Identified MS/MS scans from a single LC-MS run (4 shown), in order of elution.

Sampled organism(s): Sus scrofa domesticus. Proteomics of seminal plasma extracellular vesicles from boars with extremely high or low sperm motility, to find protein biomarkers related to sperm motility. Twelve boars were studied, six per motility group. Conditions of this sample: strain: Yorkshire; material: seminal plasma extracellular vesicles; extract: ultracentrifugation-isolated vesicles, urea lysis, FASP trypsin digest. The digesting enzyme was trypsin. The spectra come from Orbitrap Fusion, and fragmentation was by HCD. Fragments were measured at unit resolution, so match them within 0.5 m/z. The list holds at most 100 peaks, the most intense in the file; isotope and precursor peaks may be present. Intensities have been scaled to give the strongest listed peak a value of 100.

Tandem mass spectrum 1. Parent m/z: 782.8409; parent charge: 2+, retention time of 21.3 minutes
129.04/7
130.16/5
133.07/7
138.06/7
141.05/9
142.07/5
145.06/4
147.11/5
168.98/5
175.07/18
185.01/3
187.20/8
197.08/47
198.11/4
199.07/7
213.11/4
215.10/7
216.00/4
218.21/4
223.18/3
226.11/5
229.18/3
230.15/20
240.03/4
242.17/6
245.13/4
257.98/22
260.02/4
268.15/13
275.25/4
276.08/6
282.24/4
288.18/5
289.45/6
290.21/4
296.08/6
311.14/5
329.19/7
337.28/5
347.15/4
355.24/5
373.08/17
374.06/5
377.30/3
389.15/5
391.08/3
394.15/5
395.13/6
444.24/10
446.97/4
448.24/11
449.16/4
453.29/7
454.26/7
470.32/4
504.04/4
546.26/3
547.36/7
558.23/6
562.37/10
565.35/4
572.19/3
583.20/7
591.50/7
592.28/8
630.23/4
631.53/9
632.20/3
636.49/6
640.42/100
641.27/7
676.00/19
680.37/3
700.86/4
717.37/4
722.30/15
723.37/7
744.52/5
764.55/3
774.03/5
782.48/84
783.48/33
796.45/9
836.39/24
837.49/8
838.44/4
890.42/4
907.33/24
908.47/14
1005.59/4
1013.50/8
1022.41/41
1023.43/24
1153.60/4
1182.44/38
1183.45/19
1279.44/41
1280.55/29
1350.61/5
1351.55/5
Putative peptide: LTAPC[Carbamidomethyl]N[Deamidated]ANC[Carbamidomethyl]NC[Carbamidomethyl]LR (95%)
Mass error: +5.1 ppm
Intensity explained: 51%
Bonds covered: 11 of 12
Measured neutral mass: 1563.667 Da
Order taken from the database: L1-T2
Peaks accounted for: 640.42 (y10²⁺), 197.08 (b2-H2O), 1279.44 (y10), 1022.41 (y8), 1182.44 (y9), 1280.55 (y10+i), 1023.43 (y8+i), 907.33 (y7), 836.39 (y6), 676.00 (y11²⁺), 1183.45 (y9+i), 175.07 (y1), 722.30 (y5), 908.47 (y7+i), 268.15 (b3-H2O), 448.24 (y3), 562.37 (y4), 837.49 (y6+i), 187.20 (a2), 215.10 (b2), 723.37 (y5+i), 288.18 (y2), 1350.61 (y11), 1351.55 (y11+i), 355.24 (a4), 890.42 (y7-NH3), 449.16 (y3+i)

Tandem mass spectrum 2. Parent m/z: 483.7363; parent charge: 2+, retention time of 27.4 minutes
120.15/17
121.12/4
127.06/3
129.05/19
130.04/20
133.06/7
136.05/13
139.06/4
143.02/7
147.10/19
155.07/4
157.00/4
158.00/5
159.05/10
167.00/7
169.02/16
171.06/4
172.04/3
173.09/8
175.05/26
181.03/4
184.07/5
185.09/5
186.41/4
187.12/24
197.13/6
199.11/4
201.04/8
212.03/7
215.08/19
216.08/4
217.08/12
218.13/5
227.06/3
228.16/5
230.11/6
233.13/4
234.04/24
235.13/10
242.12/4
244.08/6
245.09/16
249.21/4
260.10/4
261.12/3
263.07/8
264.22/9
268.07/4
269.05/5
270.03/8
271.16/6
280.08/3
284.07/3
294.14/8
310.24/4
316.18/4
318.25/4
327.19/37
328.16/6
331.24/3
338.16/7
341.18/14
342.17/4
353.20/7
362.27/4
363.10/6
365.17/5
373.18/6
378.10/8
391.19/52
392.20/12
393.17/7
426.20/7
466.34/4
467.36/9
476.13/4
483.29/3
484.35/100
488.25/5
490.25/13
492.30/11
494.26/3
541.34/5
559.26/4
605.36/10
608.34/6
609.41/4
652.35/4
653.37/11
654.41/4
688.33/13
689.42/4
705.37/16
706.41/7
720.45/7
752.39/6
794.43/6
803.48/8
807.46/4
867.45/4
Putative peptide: VDFN[Deamidated]VPM[Oxidation]K (98%)
Mass error: +5.4 ppm
Intensity explained: 26%
Bonds covered: 7 of 7
Measured neutral mass: 965.458 Da
Order taken from the database: none
Peaks accounted for: 391.19 (y3), 187.12 (a2), 130.04 (y1-NH3), 147.10 (y1), 129.05 (y1-H2O), 215.08 (b2), 120.15 (immonium F), 490.25 (y4), 392.20 (y3+i), 605.36 (y5), 294.14 (y2), 373.18 (y3-H2O), 197.13 (b2-H2O), 752.39 (y6), 559.26 (b5-NH3), 867.45 (y7), 362.27 (b3)

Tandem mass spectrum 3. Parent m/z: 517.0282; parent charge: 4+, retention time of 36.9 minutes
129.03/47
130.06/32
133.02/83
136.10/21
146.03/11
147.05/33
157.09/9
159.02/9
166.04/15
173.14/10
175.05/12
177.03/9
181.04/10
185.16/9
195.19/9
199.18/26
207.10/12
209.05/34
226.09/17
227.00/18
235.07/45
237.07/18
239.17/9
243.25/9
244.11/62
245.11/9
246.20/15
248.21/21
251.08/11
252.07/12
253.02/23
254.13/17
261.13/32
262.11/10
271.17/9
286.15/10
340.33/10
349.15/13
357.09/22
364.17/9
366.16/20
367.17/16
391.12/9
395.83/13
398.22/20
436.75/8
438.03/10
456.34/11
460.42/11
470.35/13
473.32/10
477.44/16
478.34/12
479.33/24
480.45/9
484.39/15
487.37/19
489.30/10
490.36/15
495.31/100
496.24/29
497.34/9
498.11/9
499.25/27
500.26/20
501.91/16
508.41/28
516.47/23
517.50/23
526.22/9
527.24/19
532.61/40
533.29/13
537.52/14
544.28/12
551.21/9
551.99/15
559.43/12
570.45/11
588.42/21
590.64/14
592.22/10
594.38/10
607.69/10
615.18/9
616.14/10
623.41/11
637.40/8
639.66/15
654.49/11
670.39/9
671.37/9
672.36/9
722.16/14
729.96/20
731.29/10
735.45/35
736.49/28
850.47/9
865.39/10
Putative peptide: DQLIHN[Deamidated]LLKEEHVPHNK (98%)
Mass error: +4.1 ppm
Intensity explained: 24%
Bonds covered: 9 of 16
Measured neutral mass: 2064.084 Da
Order taken from the database: D1-Q2, N6-L8, K9-E11, H12-P14
Peaks accounted for: 495.31 (y4 or y8²⁺), 244.11 (b2), 129.03 (y1-H2O), 532.61 (y13³⁺), 147.05 (y1), 261.13 (y2), 357.09 (b3), 729.96 (y12²⁺), 398.22 (y3), 227.00 (b2-NH3), 226.09 (b2-H2O), 559.43 (y9²⁺), 731.29 (y6)

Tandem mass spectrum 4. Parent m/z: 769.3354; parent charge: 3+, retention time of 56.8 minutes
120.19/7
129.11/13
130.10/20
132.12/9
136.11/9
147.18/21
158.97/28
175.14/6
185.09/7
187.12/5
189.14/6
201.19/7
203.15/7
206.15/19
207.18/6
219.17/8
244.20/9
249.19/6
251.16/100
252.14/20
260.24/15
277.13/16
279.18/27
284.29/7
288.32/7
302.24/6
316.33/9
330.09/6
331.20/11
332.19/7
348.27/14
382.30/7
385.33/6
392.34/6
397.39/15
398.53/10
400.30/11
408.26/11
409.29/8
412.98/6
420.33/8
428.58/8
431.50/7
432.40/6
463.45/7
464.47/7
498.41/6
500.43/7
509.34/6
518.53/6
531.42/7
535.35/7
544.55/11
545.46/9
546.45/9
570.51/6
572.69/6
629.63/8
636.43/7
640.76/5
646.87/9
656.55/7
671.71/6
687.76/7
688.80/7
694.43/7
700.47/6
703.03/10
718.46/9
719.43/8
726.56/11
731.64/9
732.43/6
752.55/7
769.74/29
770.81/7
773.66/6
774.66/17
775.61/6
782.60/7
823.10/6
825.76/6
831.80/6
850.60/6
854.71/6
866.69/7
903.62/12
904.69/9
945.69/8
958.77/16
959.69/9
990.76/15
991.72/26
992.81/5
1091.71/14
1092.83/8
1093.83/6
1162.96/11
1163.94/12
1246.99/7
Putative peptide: MFEATTWEM[Oxidation]ATSEDDFHIK at M+1 (98%)
Intensity explained: 29%
Bonds covered: 10 of 18
Measured neutral mass: 2304.984 Da (M+1 peak)
Order taken from the database: M1-F2, A4-A10
Peaks accounted for: 251.16 (a2), 279.18 (b2), 147.18 (y1), 774.66 (y6), 397.39 (y3), 260.24 (y2), 990.76 (y8), 1091.71 (y9), 903.62 (y7), 544.55 (y4), 408.26 (b3), 546.45 (y9²⁺), 904.69 (y7+i), 1092.83 (y9+i), 120.19 (immonium F), 775.61 (y6+i)